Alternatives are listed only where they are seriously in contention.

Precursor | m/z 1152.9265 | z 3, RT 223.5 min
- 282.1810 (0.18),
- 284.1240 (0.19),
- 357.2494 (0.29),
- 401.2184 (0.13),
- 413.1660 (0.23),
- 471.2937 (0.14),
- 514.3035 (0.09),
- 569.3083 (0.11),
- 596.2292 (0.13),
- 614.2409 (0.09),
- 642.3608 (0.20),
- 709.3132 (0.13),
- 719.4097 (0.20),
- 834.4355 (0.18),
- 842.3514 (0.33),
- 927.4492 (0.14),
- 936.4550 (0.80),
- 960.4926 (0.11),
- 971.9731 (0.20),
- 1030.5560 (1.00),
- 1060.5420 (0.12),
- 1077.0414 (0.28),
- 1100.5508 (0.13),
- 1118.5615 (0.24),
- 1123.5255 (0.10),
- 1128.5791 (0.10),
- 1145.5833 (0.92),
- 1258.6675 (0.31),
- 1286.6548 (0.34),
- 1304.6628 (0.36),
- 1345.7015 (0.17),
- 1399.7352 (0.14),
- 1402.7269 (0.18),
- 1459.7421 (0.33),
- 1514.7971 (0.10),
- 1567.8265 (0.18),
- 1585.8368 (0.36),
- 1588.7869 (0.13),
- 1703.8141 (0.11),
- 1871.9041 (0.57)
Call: SVPGFVLQGGGFSAPLAPADEGGSIDPVDTFNPIK
Certainty: 90%
PTMs: none
Formula: C157H238N38O50
Matched intensity: 81%
Backbone bonds with an ion: 15 of 34
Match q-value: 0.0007
Order not shown by the fragments: S1-A14, P15-L16, P18-A19, P27-V28, T30-F31, P33-K35
Ions assigned: 357.2494 = y_3 | 471.2937 = y_4 | 719.4097 = y_6 | 834.4355 = y_7 | 1030.5560 = y_9 | 1145.5833 = y_10 | 1258.6675 = y_11 | 1345.7015 = y_12 | 1402.7269 = y_13 | 1459.7421 = y_14 | 1588.7869 = y_15 | 1703.8141 = y_16 | 1871.9041 = y_18 | 936.4550 = y_18++ | 971.9731 = y_19++ | 1077.0414 = y_21++ | 1304.6628 = b_14 | 1514.7971 = b_16 | 1585.8368 = b_17 | 927.4492 = y_18-H2O++ | 569.3083 = b_6-H2O | 1128.5791 = b_12-H2O | 1567.8265 = b_17-H2O | 282.1810 = internal APL | 284.1240 = internal PAD | 401.2184 = internal VPGF | 413.1660 = internal PADE | 514.3035 = internal PGFVL | 642.3608 = internal PGFVLQ

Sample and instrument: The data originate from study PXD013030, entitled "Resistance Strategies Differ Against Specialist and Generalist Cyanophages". The sample: organism: Synechococcus; treatment: cyanophage infection. Proteolysis was carried out with trypsin. Acquisition details: instrument Q Exactive, fragmentation HCD.